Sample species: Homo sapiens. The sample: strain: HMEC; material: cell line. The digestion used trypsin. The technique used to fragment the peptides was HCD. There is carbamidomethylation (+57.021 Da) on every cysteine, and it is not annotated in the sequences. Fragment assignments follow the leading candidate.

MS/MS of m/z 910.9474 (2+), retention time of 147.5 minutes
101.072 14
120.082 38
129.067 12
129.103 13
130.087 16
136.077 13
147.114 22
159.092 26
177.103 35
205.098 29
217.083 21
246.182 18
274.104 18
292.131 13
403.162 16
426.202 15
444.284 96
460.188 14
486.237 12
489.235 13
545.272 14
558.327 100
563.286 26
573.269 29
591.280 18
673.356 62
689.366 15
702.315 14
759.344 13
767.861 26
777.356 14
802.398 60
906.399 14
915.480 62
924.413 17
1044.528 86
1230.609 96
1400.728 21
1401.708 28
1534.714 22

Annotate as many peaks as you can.
147.11: y1 +K | 246.18: y2 +V | 444.28: y4 +PT | 558.33: y5 +N | 673.36: y6 +N(deam) | 802.40: y7 +E | 915.48: y8 +I | 1044.53: y9 +E | 1230.61: y10 +W | 205.10: b2 +GF | 292.13: b3 +S | 591.28: b6 +EGL | 777.36: b7 +W | 906.40: b8 +E | 129.10: y1-H2O | 130.09: y1-NH3 | 403.16: b4-H2O | 460.19: b5-H2O | 573.27: b6-H2O | 759.34: b7-H2O | 177.10: a2 | 563.29: a6 | 217.08: internal SE | 274.10: internal SEG | 486.24: internal EGLW | 120.08: imm(F) | 159.09: imm(W)

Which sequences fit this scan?
- GFSEGLWEIEN(deam)NPTVK | 95%
- GFSEGLWEIENN(deam)PTVK | 5%
Same sequence; the site is what is uncertain.

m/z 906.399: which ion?
The peak at m/z 906.399 is b8: the first 8 residues (GFSEGLWE), charge 1+.